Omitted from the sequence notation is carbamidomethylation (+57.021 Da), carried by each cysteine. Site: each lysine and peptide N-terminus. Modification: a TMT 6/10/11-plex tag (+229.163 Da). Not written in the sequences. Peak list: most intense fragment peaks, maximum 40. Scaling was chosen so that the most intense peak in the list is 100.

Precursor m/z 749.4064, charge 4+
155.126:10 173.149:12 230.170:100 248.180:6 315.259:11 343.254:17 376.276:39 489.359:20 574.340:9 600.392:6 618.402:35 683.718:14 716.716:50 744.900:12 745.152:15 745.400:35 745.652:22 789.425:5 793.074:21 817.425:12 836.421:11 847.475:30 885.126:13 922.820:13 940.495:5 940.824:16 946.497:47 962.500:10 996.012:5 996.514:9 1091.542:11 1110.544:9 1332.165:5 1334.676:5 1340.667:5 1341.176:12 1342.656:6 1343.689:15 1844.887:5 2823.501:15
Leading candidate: LSSGNEENKKEEDNDEIK, probability 0.99
Mods: only the fixed ones
Molecular formula: C115[13C]16H216N28[15N]4O46
Calculated mass: 2993.5965 Da
Error: +0.0 ppm
Intensity explained: 68%
Bonds covered: 11 of 17
Protein match: Cysteine and histidine-rich domain-containing protein 1 (CHORDC1, Q9UHD1)
Neutral mass: 2993.596 Da
Annotation:
155.126 10 ?
173.149 12 ?
230.170 100 cleaved tag
248.180 6 ?
315.259 11 a1
343.254 17 b1
376.276 39 y1
489.359 20 y2
574.340 9 b4
600.392 6 y3-H2O
618.402 35 y3
683.718 14 y11+++
716.716 50 b13+++
744.900 12 parent-H2O++++
745.152 15 parent-NH3++++
745.400 35 parent-NH3++++ isotope
745.652 22 parent-NH3++++ 2nd isotope
789.425 5 y9++
793.074 21 b15+++
817.425 12 b6
836.421 11 ?
847.475 30 y5
885.126 13 ?
922.820 13 ?
940.495 5 ?
940.824 16 ?
946.497 47 ?
962.500 10 y6
996.012 5 ?
996.514 9 ?
1091.542 11 y7
1110.544 9 ?
1332.165 5 ?
1334.676 5 ?
1340.667 5 ?
1341.176 12 ?
1342.656 6 ?
1343.689 15 ?
1844.887 5 ?
2823.501 15 ?

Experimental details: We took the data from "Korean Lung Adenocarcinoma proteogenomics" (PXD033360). Species: Homo sapiens. Sample conditions: material: lung tissue; clinical group: never-smoker lung adenocarcinoma without EGFR or ALK alteration; extract: tryptic peptides, high-pH reversed-phase fraction, global proteome; fraction: 4. The enzyme used for digestion was trypsin. Note that the data were acquired on Q Exactive with HCD fragmentation.